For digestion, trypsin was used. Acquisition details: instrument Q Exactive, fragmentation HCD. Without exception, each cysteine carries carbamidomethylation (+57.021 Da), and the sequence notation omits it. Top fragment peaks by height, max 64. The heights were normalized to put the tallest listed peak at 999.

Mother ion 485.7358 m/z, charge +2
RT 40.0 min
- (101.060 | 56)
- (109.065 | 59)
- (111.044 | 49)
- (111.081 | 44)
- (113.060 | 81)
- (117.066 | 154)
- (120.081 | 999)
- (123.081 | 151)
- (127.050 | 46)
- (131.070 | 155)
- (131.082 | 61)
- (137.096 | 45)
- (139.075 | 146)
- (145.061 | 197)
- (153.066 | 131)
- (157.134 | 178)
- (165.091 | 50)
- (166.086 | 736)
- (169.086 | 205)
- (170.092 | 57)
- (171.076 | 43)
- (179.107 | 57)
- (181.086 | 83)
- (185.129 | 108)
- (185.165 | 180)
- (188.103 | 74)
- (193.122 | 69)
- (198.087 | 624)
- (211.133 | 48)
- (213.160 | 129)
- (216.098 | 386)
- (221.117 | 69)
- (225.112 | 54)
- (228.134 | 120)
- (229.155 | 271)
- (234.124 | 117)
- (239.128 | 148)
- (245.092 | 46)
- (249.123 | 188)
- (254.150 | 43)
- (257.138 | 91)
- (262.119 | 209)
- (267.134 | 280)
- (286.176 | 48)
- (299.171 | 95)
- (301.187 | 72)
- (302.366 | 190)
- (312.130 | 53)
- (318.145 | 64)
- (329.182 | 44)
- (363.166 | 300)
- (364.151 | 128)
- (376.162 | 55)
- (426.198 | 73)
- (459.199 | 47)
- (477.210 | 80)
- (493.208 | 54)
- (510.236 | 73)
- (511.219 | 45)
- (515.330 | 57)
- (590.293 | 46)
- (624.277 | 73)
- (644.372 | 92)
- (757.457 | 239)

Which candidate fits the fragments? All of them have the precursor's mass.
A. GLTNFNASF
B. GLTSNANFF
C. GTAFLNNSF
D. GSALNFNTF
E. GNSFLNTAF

Final answer: D, GSALNFNTF.

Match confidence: confident
Ion assignments: [(117.066, "a2"), (120.081, "Imm-F"), (127.050, "b2-H2O"), (145.061, "b2"), (157.134, "int AL-CO"), (166.086, "y1"), (185.129, "int AL"), (188.103, "a3"), (198.087, "b3-H2O"), (216.098, "b3"), (228.134, "int LN"), (234.124, "int NF-CO"), (249.123, "y2-H2O"), (262.119, "int NF"), (267.134, "y2"), (299.171, "int ALN"), (301.187, "a4"), (329.182, "b4"), (363.166, "y3-H2O"), (364.151, "y3-NH3"), (376.162, "int NFN"), (426.198, "b5-NH3"), (477.210, "int NFNT"), (510.236, "y4-H2O"), (511.219, "y4-NH3"), (590.293, "b6"), (624.277, "y5-H2O")]